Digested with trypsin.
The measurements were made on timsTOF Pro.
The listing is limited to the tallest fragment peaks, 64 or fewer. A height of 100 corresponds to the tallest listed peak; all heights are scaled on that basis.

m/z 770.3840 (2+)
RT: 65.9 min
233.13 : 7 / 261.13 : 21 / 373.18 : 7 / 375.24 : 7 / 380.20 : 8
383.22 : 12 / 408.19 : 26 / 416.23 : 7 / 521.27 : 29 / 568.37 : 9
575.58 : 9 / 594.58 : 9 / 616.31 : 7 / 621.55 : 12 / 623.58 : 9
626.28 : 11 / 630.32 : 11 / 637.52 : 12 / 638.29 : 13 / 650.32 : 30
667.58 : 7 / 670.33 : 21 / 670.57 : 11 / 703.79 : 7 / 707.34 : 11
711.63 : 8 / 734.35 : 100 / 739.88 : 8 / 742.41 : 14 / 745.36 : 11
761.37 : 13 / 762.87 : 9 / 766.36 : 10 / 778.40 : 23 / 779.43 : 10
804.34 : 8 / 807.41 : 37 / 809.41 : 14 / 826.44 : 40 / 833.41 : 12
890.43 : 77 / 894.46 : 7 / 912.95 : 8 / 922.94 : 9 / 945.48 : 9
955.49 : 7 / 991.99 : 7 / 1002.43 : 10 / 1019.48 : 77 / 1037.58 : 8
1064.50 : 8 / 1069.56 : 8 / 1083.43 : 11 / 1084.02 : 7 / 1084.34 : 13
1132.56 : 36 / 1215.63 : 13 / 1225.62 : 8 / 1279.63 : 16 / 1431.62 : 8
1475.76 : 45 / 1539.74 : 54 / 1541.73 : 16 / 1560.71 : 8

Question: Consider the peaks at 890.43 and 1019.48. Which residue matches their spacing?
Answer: The gap is 129.05, which matches glutamate (E), residue mass 129.04.

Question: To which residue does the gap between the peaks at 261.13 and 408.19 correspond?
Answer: Subtraction gives 147.06, which matches the residue mass of phenylalanine (F) (147.07).

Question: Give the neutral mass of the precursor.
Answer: Take the m/z, subtract 1.00728, multiply what remains by 2, and you get 1538.753 Da.

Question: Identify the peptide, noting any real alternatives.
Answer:
1) M[Oxidation]LFLEGVPDM[Oxidation]VTR: confident

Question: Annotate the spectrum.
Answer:
a2 233.13
b2 261.13
y3 375.24
a3 380.20
b3 408.19
b5 650.32
b6 707.34
y6 734.35
p-H2O++ 761.37
y8-CH4SO 826.44
y7 833.41
y8 890.43
y9 1019.48
y10 1132.56
y11-CH4SO 1215.63
y11 1279.63